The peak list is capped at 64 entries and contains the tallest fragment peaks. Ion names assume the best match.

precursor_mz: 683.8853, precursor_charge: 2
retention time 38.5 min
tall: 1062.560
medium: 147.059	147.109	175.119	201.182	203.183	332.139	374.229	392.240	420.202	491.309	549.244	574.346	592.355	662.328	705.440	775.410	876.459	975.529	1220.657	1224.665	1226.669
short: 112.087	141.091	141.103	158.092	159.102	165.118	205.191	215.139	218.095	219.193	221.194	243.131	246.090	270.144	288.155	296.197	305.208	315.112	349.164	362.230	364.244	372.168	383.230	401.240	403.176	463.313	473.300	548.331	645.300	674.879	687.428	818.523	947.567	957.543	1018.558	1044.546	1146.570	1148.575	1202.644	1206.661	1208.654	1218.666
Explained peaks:
- y1 +R, 175.119
- y2 +C(+71.04), 349.164
- y3 +A, 420.202
- y4 +E, 549.244
- y5 +L, 662.328
- y6 +L, 775.410
- y7 +T, 876.459
- y8 +V, 975.529
- b1 +(+304.21)-S, 392.240
- b2 +V, 491.309
- b3 +T, 592.355
- b4 +L, 705.440
- b5 +L, 818.523
- b6 +E, 947.567
- y1-NH3, 158.092
- y2-NH3, 332.139
- y3-NH3, 403.176
- y5-NH3, 645.300
- b2-H2O, 473.300
- b3-H2O, 574.346
- b4-H2O, 687.428
- a1, 364.244
- a2, 463.313
- prec-H2O++, 674.879
- int. TL, 215.139
- int. AC(+71.04)-CO, 218.095
- int. LE, 243.131
- int. AC(+71.04), 246.090
- R-NH3 immonium, 112.087
Plausible peptides:
1. (+304.21)-SVTLLEAC(+71.04)R [fairly confident, 90%]
Formula: C51[13C]7H103N16[15N]O18S
Monoisotopic mass: 1365.7593 Da
Precursor mass error: -2.4 ppm
Matched intensity: 47%
Bond coverage: 8 of 8
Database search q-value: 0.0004
Source protein: Apolipoprotein F (LOC102189464, A0A452DNE9)
Organism: Capra hircus
Precursor neutral mass: 1365.756 Da
Order taken from the database: none

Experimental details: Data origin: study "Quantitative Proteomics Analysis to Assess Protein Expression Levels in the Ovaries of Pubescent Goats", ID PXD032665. Origin (species): Capra hircus. Ovarian proteins extracted, trypsin digested, iTRAQ labelled and pooled; Easy-nLC 1200 C18 nano-LC (60 min gradient) coupled to Orbitrap Exploris 480, nano-ESI positive, data-dependent acquisition with HCD. Sample details: strain: Anhui white goat; material: ovary; itraq mix: prepubertal and pubertal ovaries. Peptides were generated by digestion with trypsin.